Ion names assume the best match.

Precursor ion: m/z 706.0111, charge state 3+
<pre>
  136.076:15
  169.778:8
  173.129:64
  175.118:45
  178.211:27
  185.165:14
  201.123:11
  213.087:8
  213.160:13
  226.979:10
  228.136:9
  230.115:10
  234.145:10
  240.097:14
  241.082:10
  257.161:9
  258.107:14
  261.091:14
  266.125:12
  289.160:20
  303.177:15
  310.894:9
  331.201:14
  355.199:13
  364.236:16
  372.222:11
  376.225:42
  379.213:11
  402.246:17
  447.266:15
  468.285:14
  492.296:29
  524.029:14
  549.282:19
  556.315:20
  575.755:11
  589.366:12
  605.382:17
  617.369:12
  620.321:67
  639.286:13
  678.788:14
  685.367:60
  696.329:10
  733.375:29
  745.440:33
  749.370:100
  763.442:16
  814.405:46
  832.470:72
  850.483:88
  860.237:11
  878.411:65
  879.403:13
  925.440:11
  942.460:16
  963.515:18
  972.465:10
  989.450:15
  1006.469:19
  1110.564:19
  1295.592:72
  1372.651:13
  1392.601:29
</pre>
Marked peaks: 175.118: y1, 289.160: y2, 402.246: y3, 549.282: y4, 620.321: y5, 749.370: y6, 878.411: y7, 1006.469: y8, 364.236: b3, 492.296: b4, 605.382: b5, 763.442: b7, 850.483: b8, 1110.564: b10, 685.367: y6-CH4SO, 814.405: y7-CH4SO, 989.450: y8-NH3, 745.440: b7-H2O, 832.470: b8-H2O, 963.515: b9-H2O, 173.129: int(LS-CO), 201.123: int(LS), 228.136: int(IN), 230.115: int(EQ-CO), 240.097: int(EQ-H2O), 258.107: int(EQ), 261.091: int(ME), 266.125: int(HQ), 379.213: int(IHQ)
Possible identities: {"LIHQLSASMEQEEAM(ox)INR": "99%"}
Modifications: oxidation on M15; Chemical formula: C87H146N26O31S2; Explained intensity: 62%; Order not shown by the fragments: L1-H3, S6-A7, M9-E10

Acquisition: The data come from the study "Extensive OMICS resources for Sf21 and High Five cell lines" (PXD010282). Species listed for the study: Spodoptera frugiperda and Trichoplusia ni. The sample: strain: High Five; material: cells; extract: tryptic peptides, high pH reversed-phase prefractionated; method: MaxQuant Andromeda peak list, HCD FTMS. Cleaved with trypsin. Fragment m/z values are singly charged equivalents where a charge could be assigned, and as recorded otherwise.